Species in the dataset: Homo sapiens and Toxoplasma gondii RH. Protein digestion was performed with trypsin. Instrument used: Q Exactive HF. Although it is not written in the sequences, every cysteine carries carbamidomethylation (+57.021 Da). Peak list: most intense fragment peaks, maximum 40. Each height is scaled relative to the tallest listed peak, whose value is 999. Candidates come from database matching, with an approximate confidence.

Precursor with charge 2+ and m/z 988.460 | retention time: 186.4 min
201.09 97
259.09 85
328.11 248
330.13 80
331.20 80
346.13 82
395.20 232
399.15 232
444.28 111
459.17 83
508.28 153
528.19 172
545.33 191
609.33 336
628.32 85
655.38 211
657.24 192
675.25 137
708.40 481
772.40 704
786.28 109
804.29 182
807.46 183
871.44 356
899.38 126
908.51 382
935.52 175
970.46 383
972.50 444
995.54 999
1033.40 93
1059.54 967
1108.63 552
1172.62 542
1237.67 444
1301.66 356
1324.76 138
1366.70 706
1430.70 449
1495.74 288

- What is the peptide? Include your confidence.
  * ESEAEEELSTVYTLTM[Oxidation]K	very strong

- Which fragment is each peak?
  - 201.09: EA internal
- 259.09: EE internal
- 328.11: b3-H2O
- 330.13: EAE internal
- 331.20: y3-CH4SO
- 346.13: b3
- 395.20: y3
- 399.15: b4-H2O
- 444.28: y4-CH4SO
- 459.17: EAEE internal
- 508.28: y4
- 528.19: b5-H2O
- 545.33: y5-CH4SO
- 609.33: y5
- 657.24: b6-H2O
- 675.25: b6
- 708.40: y6-CH4SO
- 772.40: y6
- 786.28: b7-H2O
- 804.29: b7
- 807.46: y7-CH4SO
- 871.44: y7
- 899.38: b8-H2O
- 908.51: y8-CH4SO
- 972.50: y8
- 995.54: y9-CH4SO
- 1059.54: y9
- 1108.63: y10-CH4SO
- 1172.62: y10
- 1237.67: y11-CH4SO
- 1301.66: y11
- 1430.70: y12